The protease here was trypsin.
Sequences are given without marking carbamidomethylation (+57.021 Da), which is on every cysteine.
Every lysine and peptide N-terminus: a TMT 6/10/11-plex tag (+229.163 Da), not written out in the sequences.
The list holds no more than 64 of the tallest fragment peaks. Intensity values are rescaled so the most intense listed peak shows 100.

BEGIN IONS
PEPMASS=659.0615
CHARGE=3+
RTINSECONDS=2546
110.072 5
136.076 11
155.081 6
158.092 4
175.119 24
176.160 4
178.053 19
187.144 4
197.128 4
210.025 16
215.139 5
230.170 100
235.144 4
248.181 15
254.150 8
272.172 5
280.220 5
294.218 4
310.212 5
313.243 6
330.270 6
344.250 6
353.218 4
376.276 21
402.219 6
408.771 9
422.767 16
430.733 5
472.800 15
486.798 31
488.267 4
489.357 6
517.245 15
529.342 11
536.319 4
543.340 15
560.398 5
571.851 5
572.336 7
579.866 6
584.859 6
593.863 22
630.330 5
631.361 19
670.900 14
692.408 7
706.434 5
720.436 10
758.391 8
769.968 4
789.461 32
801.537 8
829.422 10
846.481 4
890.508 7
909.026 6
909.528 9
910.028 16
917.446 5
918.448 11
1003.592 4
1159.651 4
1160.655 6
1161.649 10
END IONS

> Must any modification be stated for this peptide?
Nope.

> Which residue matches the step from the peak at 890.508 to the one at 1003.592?
For a gap of 113.084, the match is leucine or isoleucine (L/I), with residue mass 113.084.

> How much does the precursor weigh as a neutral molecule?
Evaluating 3 × (m/z − 1.00728) gives 1974.163 Da.

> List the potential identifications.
{"KQEQLTPGVVYVR": "confident"}

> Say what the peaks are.
136.076 → imm Y
158.092 → y1-NH3
175.119 → y1
230.170 → tag ion
254.150 → int(PGV)
294.218 → b1++
353.218 → int(PGVV)
422.767 → b3++
486.798 → b4++
536.319 → y4
543.340 → b5++
584.859 → b6-H2O++
593.863 → b6++
670.900 → b8++
692.408 → y6
720.436 → b9++
769.968 → b10++
789.461 → y7
890.508 → y8
1003.592 → y9

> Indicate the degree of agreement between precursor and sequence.
By calculation the m/z is 659.0629, which means an error of -2.1 ppm.

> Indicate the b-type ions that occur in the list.
b1, b3, b4, b5, b6, b8, b9 and b10.